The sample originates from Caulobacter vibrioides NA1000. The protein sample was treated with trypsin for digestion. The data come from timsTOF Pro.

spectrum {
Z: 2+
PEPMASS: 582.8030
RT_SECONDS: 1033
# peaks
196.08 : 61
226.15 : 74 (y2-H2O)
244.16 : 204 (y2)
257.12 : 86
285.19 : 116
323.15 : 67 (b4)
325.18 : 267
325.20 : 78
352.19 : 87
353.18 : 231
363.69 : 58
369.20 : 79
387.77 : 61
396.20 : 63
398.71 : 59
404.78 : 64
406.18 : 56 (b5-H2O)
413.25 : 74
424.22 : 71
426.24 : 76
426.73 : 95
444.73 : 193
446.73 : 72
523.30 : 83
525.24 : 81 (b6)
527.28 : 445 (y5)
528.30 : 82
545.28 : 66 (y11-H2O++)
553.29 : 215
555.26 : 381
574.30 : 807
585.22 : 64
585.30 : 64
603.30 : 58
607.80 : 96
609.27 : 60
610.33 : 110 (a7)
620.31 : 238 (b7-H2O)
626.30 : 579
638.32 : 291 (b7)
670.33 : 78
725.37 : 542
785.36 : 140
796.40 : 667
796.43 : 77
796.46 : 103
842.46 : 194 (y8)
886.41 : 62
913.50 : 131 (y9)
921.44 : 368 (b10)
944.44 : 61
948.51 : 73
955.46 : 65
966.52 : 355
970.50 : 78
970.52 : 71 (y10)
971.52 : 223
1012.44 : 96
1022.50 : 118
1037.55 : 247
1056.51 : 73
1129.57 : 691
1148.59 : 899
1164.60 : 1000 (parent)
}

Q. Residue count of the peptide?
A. It contains 12 residues.

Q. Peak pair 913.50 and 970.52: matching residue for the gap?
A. For a gap of 57.02, the match is glycine (G), with residue mass 57.02.

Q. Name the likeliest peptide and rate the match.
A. GHGATTLPADPK, 99%